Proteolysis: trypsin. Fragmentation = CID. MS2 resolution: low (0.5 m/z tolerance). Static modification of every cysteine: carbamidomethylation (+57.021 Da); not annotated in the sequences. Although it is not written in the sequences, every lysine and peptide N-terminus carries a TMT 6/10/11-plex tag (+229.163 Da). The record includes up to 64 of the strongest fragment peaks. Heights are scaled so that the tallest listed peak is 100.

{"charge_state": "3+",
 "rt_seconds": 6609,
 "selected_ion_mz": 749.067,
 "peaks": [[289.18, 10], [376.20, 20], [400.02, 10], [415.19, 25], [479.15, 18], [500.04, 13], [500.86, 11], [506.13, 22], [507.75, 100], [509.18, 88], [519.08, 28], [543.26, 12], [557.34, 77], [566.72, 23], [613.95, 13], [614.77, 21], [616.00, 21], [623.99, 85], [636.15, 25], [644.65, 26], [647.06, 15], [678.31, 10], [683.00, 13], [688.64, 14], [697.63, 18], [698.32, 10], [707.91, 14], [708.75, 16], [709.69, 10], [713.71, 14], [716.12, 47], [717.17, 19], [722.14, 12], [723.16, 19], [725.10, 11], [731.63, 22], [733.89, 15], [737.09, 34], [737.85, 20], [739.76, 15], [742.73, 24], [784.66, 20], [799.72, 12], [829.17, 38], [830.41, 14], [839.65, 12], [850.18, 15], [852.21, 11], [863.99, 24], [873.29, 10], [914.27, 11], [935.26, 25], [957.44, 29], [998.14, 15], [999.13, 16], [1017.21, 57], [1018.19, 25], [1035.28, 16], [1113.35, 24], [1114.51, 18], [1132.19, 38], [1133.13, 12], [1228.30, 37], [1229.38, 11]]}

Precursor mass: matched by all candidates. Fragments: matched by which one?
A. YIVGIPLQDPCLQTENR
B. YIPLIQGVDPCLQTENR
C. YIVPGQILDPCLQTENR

Candidate B.

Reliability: secure
Explained peaks: b2 506.13; b7 2+ 507.75; y8 2+ 509.18; y4 519.08; b8 2+ 557.34; y9 2+ 566.72; b9 2+ 614.77; y10 2+ 616.00; y11 2+ 644.65; y5 647.06; y12 2+ 708.75; b4 716.12; b4 M+1 717.17; b12 2+ 799.72; b5 829.17; b13 2+ 863.99; b14 2+ 914.27; b6 957.44; y8 1017.21; y8 M+1 1018.19; b8 1113.35; b8 M+1 1114.51; y9 1132.19; y9 M+1 1133.13; b9 1228.30; b9 M+1 1229.38